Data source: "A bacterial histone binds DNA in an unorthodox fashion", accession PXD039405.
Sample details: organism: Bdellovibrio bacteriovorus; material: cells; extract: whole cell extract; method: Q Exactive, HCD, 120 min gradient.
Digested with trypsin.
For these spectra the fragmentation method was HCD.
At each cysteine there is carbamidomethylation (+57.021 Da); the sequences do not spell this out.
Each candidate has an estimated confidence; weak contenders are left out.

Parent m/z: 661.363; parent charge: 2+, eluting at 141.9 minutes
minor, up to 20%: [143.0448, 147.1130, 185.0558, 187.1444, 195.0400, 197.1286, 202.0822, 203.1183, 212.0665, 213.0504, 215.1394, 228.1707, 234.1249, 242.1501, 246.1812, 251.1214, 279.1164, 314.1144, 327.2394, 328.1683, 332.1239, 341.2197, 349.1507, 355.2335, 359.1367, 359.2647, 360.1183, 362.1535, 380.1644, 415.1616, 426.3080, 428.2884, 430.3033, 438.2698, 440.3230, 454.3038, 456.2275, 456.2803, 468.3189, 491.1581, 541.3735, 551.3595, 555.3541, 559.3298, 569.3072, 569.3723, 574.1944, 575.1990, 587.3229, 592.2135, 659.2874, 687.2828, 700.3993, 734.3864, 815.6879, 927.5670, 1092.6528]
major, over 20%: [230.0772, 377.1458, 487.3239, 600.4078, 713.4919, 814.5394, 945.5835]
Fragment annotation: 147.11: y1 +K, 246.18: y2 +V, 359.26: y3 +I, 430.30: y4 +A, 487.32: y5 +G, 600.41: y6 +L, 713.49: y7 +L, 814.54: y8 +T, 945.58: y9 +M, 1092.65: y10 +F, 230.08: b2 +DN, 377.15: b3 +F, 228.17: y2-H2O, 927.57: y9-H2O, 212.07: b2-H2O, 213.05: b2-NH3, 359.14: b3-H2O, 360.12: b3-NH3, 491.16: b4-NH3, 592.21: b5-NH3, 202.08: a2, 349.15: a3, 187.14: int. TL-CO, 197.13: int. TL-H2O, 215.14: int. TL, 242.15: int. LGA, 251.12: int. FM-CO, 279.12: int. FM, 341.22: int. GAIV, 355.23: int. LLGA, 362.15: int. FMT-H2O, 380.16: int. FMT
Potential peptides:
- DNFMTLLGAIVK | 99%
Modifications: none
Formula: C60H100N14O17S
Bond coverage: 10 of 11
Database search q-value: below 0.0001
From protein: Large ribosomal subunit protein uL1 (rplA, Q6MJ04)
Residues: 185-196
Species: Bdellovibrio bacteriovorus
Precursor neutral mass: 1320.711 Da